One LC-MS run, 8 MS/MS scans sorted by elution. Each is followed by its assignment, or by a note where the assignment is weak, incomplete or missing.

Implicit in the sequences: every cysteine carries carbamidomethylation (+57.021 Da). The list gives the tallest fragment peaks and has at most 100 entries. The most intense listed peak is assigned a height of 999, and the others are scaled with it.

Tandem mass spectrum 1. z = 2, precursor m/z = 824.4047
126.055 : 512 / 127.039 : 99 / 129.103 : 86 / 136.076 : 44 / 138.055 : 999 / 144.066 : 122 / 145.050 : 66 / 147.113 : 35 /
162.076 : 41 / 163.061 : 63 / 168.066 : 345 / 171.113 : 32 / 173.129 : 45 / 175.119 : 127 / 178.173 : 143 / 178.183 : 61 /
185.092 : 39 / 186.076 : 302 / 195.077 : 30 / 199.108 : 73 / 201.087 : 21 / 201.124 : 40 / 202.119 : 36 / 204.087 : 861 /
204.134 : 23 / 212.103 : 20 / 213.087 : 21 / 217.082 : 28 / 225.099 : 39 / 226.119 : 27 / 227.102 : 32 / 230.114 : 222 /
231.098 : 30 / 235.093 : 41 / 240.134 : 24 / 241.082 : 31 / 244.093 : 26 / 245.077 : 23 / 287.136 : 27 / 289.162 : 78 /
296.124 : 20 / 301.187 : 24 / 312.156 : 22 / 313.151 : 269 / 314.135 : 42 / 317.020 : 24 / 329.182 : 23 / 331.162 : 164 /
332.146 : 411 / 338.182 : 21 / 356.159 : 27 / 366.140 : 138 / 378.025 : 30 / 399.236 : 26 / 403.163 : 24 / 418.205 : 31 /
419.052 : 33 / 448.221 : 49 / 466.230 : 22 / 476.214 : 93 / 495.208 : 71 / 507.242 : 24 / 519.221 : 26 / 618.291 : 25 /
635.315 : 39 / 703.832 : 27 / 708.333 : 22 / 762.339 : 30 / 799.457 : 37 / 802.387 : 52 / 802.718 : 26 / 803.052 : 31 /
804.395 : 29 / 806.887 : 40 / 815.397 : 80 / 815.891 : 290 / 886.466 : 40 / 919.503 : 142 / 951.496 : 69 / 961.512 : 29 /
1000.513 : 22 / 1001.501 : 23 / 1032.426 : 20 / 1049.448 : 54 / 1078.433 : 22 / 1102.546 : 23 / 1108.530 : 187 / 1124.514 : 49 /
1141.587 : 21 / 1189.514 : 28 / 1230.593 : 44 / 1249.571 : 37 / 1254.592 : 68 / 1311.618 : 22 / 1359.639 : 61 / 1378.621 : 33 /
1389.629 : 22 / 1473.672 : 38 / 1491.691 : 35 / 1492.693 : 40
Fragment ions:
mz,ion
815.891,precursor-NH3++
175.119,y1
815.397,precursor-H2O++
289.162,y2
1359.639,b12
1049.448,y9
1230.593,b11
1492.693,y13 13C
886.466,b8
1473.672,b13
1249.571,y11
1491.691,y13
1378.621,y12
418.205,y3
762.339,y6
399.236,b3
1000.513,b9
1032.426,y9-NH3
Peptide candidates: {"RLQ[Deamidated]SIGTENTEENR": "90%"}
PTMs: deamidation on Q3
Theoretical neutral mass: 1646.7860 Da
Precursor mass error: +5.4 ppm

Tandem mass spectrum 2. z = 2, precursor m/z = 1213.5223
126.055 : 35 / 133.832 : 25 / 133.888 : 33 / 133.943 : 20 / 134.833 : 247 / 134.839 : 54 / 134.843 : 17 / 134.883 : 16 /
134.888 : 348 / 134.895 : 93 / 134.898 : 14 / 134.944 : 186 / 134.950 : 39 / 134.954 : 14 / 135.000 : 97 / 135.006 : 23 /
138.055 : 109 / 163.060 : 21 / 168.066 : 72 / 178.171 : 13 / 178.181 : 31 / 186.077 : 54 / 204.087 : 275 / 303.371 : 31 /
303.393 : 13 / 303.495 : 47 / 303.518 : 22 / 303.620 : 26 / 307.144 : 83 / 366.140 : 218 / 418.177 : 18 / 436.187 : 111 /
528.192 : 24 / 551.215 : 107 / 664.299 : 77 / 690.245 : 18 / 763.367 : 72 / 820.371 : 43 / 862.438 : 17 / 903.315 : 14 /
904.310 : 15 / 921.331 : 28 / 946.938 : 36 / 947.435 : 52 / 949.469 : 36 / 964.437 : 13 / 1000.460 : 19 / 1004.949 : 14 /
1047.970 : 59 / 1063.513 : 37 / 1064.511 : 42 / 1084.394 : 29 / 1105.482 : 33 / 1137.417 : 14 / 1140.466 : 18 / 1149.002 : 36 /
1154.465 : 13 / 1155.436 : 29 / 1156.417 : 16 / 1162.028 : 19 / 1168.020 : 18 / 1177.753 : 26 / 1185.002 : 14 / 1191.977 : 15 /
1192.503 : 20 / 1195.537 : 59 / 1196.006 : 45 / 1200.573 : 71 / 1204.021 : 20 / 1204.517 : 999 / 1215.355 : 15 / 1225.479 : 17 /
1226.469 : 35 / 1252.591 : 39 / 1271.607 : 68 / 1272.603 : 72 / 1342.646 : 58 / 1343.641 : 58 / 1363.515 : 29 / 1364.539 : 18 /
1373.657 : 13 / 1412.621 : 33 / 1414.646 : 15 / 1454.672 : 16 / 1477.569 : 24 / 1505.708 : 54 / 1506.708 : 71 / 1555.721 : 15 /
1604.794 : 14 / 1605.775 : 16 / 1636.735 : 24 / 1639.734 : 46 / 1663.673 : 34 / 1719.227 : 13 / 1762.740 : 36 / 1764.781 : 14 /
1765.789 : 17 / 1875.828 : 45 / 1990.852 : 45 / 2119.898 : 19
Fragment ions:
mz,ion
1204.517,precursor-H2O++
436.187,y3
551.215,y4
307.144,y2
664.299,y5
763.367,y6
1272.603,y11 13C
1200.573,y10
1506.708,y13 13C
1271.607,y11
1047.970,y18++
1343.641,y12 13C
1342.646,y12
1505.708,y13
947.435,y16++ 13C
1875.828,b17
1990.852,b18
1064.511,y9 13C
1063.513,y9
946.938,y16++
949.469,y8
1762.740,b16
1149.002,y20++
1226.469,b11
1663.673,b15
1105.482,y19++
1155.436,b10
1363.515,b12
1084.394,b9
921.331,b8
1477.569,b13
2119.898,b19
418.177,y3-H2O
1140.466,b20++
862.438,y7
904.310,b8-NH3
903.315,b8-H2O
1137.417,b10-H2O
Peptide candidates: {"ESN[Deamidated]SN[Deamidated]QCVYAAHNSVVIDECK": "40%", "ESN[Deamidated]SNQ[Deamidated]CVYAAHNSVVIDECK": "35%", "ESNSN[Deamidated]Q[Deamidated]CVYAAHNSVVIDECK": "20%"}
Positional isomers that this scan does not fully resolve.

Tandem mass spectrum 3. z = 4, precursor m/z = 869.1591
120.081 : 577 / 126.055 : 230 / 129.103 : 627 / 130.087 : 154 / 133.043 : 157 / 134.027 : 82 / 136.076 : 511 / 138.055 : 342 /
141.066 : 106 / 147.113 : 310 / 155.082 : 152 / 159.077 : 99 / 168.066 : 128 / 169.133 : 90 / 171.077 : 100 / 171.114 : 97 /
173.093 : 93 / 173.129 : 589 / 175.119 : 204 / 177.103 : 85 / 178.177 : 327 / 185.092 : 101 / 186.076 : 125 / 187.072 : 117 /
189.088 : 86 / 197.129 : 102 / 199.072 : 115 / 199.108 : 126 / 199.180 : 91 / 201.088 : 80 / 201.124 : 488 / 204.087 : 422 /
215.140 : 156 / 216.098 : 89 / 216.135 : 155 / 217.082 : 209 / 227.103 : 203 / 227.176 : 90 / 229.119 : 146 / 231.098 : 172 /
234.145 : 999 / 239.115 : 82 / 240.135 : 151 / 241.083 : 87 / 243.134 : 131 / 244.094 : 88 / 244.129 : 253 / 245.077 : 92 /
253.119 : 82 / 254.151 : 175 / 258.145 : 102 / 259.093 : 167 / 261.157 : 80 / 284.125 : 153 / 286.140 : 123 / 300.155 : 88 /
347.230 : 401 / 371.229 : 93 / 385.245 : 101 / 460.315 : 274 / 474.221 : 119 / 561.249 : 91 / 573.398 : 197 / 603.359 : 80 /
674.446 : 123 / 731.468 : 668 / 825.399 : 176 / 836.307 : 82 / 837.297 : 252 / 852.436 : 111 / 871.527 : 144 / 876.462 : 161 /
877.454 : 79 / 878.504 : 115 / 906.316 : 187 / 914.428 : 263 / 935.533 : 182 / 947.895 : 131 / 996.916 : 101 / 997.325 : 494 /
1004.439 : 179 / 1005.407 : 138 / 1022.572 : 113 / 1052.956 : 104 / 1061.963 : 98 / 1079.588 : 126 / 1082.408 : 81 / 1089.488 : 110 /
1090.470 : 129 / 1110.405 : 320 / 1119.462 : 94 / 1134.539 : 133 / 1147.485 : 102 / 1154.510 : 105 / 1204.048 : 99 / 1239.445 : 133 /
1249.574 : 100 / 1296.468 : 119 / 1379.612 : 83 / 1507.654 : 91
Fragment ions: none made
Peptide candidates: unassigned

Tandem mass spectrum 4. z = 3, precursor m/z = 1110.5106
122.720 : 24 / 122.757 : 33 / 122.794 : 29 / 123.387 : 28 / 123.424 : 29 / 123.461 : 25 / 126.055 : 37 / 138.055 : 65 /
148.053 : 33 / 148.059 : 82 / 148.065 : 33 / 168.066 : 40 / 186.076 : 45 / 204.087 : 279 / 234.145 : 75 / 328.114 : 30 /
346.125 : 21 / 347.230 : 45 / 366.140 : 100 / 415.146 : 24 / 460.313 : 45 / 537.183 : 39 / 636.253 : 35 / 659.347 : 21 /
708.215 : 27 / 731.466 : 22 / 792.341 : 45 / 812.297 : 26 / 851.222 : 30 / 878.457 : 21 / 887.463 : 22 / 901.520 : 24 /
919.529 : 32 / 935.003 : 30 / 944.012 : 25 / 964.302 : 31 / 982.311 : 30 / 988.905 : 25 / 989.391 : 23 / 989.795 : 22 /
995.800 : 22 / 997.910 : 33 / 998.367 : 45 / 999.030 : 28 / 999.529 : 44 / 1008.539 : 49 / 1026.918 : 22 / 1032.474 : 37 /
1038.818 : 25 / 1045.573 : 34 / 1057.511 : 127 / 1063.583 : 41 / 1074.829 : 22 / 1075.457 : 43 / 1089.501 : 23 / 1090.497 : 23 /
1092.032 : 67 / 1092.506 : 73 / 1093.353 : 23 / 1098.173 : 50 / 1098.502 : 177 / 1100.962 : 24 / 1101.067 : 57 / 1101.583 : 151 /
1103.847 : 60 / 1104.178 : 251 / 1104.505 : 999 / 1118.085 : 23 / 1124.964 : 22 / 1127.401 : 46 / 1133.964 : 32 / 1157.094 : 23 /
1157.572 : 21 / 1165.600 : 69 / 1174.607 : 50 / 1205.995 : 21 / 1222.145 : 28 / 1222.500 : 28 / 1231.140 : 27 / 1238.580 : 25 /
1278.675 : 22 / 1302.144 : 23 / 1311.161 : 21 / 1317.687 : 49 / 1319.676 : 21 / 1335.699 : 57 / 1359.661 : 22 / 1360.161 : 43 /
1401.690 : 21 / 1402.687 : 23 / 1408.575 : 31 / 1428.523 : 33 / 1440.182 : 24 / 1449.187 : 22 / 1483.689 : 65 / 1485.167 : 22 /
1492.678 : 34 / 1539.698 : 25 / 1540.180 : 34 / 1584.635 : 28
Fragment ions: none made
Peptide candidates: not identified

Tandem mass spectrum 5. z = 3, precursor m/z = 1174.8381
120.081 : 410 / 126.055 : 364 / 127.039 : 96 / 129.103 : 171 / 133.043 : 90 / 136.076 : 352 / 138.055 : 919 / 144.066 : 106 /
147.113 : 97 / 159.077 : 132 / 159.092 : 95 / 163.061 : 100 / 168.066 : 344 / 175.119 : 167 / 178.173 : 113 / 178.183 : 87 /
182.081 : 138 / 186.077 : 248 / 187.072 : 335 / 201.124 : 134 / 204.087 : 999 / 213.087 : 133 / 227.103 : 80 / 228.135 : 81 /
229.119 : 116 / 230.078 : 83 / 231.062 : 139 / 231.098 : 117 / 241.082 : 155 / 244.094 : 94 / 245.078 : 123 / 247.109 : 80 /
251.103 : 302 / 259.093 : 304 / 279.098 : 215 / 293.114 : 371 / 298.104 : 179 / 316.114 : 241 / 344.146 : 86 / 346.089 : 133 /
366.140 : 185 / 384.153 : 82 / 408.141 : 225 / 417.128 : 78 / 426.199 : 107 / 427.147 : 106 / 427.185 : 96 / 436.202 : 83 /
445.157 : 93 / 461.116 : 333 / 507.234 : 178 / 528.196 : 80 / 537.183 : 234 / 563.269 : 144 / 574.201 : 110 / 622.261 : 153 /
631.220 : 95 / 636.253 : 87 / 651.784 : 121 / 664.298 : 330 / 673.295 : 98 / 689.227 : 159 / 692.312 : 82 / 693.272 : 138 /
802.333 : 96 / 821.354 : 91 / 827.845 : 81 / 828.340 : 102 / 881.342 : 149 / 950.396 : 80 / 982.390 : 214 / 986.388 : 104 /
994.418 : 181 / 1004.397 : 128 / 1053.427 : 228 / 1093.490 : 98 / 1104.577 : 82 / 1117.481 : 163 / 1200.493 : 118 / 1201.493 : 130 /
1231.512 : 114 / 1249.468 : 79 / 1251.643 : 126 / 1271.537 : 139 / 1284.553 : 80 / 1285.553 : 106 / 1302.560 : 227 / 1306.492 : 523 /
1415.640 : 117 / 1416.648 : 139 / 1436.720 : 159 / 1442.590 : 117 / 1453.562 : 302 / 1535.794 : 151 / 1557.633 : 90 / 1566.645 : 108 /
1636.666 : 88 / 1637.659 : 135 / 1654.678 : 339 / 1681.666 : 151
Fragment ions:
mz,ion
120.081,imm. F
1053.427,y10
1302.560,b12
982.390,y9
507.234,y4
175.119,y1
1117.481,b10
622.261,y5
881.342,y8
1416.648,b13 13C
1271.537,y12
1637.659,y16-NH3 13C
213.087,b2-H2O
1201.493,y11 13C
1004.397,b9
651.784,b12++
1200.493,y11
231.098,b2
1442.590,y14
1415.640,b13
1285.553,b12-H2O 13C
986.388,b9-H2O
673.295,b6
802.333,b7
133.043,imm. C(cam)
1636.666,y16-NH3
436.202,y3
1284.553,b12-H2O
Peptide candidates: {"Q[Deamidated]TFTGHESDINAICFFPNGNAFATGSDDATCR": "99%"}
PTMs: deamidation on Q1
Theoretical neutral mass: 3521.4888 Da
Precursor mass error: +1.0 ppm

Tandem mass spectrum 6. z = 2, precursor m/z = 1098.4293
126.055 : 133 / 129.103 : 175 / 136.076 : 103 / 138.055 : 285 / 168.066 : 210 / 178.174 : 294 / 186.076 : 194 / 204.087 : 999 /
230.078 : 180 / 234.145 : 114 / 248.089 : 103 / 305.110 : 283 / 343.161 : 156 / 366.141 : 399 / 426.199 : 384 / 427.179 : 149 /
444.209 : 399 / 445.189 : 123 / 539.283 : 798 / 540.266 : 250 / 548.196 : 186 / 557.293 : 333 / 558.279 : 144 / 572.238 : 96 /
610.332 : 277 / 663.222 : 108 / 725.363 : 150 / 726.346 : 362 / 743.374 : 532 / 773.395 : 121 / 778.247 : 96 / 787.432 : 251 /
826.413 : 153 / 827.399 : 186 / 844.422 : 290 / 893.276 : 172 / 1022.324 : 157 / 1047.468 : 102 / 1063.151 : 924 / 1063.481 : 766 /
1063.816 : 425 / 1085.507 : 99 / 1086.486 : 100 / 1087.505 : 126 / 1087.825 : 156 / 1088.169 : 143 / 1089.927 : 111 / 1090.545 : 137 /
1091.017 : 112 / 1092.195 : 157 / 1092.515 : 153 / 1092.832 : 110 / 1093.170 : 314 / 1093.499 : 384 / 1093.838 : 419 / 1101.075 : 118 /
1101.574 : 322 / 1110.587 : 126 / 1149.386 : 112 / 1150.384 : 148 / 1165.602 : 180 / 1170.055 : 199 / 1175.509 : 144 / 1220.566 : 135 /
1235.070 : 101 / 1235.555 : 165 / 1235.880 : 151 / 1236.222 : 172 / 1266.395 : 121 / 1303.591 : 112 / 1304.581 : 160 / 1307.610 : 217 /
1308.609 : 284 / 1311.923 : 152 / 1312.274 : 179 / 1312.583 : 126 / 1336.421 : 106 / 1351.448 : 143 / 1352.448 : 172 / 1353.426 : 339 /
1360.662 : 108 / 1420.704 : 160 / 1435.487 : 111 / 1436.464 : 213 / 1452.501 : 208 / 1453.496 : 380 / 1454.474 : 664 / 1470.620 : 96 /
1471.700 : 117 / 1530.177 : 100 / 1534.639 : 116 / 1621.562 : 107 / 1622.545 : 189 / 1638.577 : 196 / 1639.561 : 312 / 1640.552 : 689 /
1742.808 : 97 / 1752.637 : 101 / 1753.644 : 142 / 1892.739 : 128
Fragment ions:
mz,ion
539.283,b5-H2O
743.374,b6
444.209,b4
426.199,b4-H2O
1453.496,y14
726.346,b6-NH3
557.293,b5
1639.561,y15
844.422,b7
305.110,y3
540.266,b5-NH3
1436.464,y14-NH3
1622.545,y15-NH3
548.196,y6
827.399,b7-NH3
230.078,b2
893.276,y9
1352.448,y13
343.161,b3
826.413,b7-H2O
725.363,b6-H2O
427.179,b4-NH3
1150.384,y11
1175.509,b10
1753.644,y16 13C
1303.591,b11
1089.927,precursor-NH3++
1435.487,y14-H2O
663.222,y7
1621.562,y15-H2O
248.089,y2
1752.637,y16
778.247,y8
Peptide candidates: {"DNLTLWTSDQ[Deamidated]QDDDGGEGNN[Deamidated]": "45%", "DNLTLWTSDQQ[Deamidated]DDDGGEGNN[Deamidated]": "40%", "DNLTLWTSDQ[Deamidated]QDDDGGEGN[Deamidated]N": "5%"}
Positional isomers that this scan does not fully resolve.

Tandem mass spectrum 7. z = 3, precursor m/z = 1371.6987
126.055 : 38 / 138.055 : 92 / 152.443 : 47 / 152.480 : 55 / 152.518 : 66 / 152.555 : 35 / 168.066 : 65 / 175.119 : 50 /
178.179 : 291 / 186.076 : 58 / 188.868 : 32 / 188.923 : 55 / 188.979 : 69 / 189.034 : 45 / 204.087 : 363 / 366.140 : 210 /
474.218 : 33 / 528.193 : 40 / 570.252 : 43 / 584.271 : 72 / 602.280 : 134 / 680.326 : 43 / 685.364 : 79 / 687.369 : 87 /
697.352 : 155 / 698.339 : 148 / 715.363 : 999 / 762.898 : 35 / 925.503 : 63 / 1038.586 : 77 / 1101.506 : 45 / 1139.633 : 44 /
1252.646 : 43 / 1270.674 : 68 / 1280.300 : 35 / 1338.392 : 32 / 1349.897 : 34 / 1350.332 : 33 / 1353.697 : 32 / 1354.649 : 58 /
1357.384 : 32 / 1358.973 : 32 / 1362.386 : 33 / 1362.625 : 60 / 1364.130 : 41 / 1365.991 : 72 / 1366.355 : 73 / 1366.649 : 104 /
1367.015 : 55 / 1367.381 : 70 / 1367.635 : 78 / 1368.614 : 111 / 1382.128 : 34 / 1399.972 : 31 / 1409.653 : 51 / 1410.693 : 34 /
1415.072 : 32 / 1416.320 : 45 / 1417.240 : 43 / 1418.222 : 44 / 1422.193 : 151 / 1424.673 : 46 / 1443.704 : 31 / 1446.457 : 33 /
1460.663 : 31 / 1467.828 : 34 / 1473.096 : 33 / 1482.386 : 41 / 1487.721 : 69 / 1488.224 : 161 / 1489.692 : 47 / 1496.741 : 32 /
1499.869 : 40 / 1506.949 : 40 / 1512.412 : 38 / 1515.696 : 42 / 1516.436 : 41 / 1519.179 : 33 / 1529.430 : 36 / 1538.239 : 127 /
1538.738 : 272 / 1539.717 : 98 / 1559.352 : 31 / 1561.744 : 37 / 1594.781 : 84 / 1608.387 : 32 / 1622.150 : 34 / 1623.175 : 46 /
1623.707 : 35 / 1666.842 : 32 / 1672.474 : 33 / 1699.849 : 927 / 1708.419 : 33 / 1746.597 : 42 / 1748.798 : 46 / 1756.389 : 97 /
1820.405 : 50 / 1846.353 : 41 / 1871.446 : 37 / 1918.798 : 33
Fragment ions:
mz,ion
715.363,b7
1699.849,y30++
1538.738,y27++ 13C
1488.224,y26++ 13C
697.352,b7-H2O
1422.193,y25++
698.339,b7-NH3
602.280,b6
1538.239,y27++
1756.389,y31++
687.369,a7
1594.781,y28++
1038.586,b10
584.271,b6-H2O
1487.721,y26++
1270.674,b12
925.503,b9
1820.405,y32++
175.119,y1
1139.633,b11
474.218,b5
1496.741,y13-H2O
Peptide candidates: {"N[Deamidated]GSITQIPILTMPN[Deamidated]DDITHPIPDLTGYITEGQIYVDR": "20%", "N[Deamidated]GSITQIPILTMPNDDITHPIPDLTGYITEGQIYVDR[Deamidated]": "20%", "N[Deamidated]GSITQIPILTMPNDDITHPIPDLTGYITEGQ[Deamidated]IYVDR": "10%"}
Positional isomers that this scan does not fully resolve.

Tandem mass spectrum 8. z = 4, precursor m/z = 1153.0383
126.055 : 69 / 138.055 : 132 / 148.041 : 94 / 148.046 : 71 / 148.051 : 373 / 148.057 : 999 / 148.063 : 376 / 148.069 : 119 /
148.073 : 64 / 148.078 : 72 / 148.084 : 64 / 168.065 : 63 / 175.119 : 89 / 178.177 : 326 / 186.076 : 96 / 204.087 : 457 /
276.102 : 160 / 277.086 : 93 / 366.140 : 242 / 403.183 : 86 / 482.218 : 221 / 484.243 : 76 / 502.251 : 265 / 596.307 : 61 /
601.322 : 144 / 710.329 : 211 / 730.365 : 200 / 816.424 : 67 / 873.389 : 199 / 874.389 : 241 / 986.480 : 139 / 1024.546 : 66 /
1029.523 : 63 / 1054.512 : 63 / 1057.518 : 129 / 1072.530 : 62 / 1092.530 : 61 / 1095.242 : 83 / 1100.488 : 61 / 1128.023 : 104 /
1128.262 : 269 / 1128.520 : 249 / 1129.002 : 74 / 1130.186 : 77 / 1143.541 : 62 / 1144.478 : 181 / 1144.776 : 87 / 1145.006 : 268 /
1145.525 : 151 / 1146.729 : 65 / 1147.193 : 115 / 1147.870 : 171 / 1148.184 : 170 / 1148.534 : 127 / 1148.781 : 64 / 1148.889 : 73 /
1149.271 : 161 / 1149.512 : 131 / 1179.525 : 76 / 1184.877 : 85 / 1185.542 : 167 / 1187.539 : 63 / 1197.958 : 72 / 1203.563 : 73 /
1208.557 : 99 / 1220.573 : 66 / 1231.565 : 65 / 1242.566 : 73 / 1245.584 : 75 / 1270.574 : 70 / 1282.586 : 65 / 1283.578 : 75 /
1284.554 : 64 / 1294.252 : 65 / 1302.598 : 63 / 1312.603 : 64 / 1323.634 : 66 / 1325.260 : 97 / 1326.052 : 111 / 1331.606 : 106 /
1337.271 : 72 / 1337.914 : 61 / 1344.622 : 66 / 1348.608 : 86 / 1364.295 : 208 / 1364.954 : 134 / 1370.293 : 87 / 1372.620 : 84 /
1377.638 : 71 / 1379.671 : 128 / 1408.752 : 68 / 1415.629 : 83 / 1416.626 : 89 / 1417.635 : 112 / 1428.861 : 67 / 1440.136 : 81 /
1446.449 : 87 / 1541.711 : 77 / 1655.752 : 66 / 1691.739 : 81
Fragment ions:
mz,ion
502.251,b5
874.389,y6 13C
482.218,y3
710.329,y5
730.365,b7
873.389,y6
601.322,b6
986.480,y7
1057.518,y8
1148.534,precursor-NH3++++
1417.635,y11 13C2
1128.023,y38++++
175.119,y1
1416.626,y11 13C
403.183,b4
1415.629,y11
484.243,b5-H2O
1283.578,y10-NH3
1282.586,y10-H2O
1148.781,precursor-NH3++++ 13C
Peptide candidates: {"VSDTVVEPYN[Deamidated]ATLSIHQLVENTDETYCIDNEALYDICFR selected as M+1": "70%", "VSDTVVEPYNATLSIHQ[Deamidated]LVENTDETYCIDNEALYDICFR selected as M+1": "15%"}

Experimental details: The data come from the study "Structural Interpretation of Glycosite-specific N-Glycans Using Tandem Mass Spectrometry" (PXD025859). The study develops StrucGP, an algorithm for interpreting site-specific N-glycan structures on intact glycopeptides from tandem mass spectra. Intact glycopeptides from mouse brain, Drosophila cells and a mixture of four standard glycoproteins were analysed, using different combinations of desalting and enrichment columns and exoglycosidase digestions (sialidase, fucosidase, hexosaminidase, galactosidase) to validate the structure assignments. Proteins were subjected to digestion with trypsin. Spectra were acquired by HCD fragmentation; the instrument was Orbitrap Fusion Lumos.